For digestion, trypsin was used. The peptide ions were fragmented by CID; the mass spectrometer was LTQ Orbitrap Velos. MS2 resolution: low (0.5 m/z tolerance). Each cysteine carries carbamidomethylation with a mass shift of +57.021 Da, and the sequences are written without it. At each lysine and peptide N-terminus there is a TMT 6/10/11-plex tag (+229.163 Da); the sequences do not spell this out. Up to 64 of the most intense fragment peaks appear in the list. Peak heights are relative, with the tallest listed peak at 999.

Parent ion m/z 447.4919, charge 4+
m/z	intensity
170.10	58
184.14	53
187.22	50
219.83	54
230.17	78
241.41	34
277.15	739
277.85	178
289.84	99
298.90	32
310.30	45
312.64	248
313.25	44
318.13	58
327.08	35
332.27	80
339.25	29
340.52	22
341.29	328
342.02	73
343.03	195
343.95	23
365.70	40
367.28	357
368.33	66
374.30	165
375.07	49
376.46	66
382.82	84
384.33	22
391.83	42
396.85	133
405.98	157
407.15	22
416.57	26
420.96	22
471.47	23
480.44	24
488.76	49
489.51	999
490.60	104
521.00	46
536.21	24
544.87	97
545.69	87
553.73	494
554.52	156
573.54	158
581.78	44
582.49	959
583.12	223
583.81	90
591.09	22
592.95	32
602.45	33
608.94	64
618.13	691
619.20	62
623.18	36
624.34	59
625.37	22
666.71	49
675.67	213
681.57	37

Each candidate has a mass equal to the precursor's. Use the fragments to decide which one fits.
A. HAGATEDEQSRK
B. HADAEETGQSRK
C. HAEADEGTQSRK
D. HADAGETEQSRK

D: HADAGETEQSRK. Matching the b and y ions to the spectrum gives 10 for A, 16 for B, 12 for C and 20 for D.

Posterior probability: 0.99
Labelled peaks:
489.51: y6^2
582.49: y8^2
277.15: b3^2
618.13: y9^2
553.73: y7^2
367.28: b1
341.29: b5^2
312.64: b4^2
675.67: y10^2
374.30: y4^2
573.54: y8-18^2
405.98: b6^2
396.85: b6-18^2
544.87: y7-18^2
368.33: b1 13C
624.34: b4
339.25: a1
625.37: b4 13C